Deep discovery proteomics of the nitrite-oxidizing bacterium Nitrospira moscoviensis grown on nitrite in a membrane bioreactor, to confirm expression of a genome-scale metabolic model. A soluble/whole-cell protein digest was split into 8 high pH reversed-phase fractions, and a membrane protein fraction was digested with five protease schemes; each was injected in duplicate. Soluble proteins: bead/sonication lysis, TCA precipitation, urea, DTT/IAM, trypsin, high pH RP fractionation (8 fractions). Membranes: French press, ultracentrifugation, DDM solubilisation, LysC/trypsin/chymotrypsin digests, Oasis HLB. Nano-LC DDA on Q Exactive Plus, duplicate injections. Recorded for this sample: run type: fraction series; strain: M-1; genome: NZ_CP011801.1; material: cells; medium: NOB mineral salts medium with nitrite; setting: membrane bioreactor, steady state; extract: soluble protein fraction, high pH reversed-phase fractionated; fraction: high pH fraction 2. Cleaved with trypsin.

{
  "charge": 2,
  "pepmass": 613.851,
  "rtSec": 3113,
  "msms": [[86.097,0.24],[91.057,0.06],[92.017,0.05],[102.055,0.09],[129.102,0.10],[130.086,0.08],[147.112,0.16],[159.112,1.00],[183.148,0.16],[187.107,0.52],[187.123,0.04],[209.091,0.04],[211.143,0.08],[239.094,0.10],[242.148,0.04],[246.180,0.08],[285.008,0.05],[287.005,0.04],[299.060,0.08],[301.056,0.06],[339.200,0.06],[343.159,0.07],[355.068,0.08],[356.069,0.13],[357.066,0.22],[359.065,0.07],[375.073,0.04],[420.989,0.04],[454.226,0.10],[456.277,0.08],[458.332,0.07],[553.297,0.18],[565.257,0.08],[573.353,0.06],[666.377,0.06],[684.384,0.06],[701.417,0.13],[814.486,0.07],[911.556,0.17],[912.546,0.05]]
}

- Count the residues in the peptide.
  The peptide is 11 residues long.

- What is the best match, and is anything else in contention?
  SVEPIQDVIVK [99%]

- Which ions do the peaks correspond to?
  86.097 -> immonium L/I, 102.055 -> immonium E, 129.102 -> y1-H2O, 130.086 -> y1-NH3, 147.112 -> y1, 159.112 -> a2, 183.148 -> int(PI-CO), 187.107 -> b2, 211.143 -> int(PI), 242.148 -> int(IQ), 246.180 -> y2, 339.200 -> int(PIQ), 343.159 -> int(QDV), 454.226 -> int(PIQD), 456.277 -> y8++, 458.332 -> y4, 553.297 -> int(PIQDV), 573.353 -> y5, 666.377 -> int(PIQDVI), 684.384 -> y6-NH3, 701.417 -> y6, 911.556 -> y8

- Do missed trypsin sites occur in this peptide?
  None present.

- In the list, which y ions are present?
  y1, y2, y4, y5, y6 and y8.

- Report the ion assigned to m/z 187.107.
  The peak at m/z 187.107 belongs to b2, i.e. the first 2 residues (SV), charge 1+.

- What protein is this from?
  Acriflavin resistance protein acrB (acrB, A0A0K2G7X4), residues 236 to 246.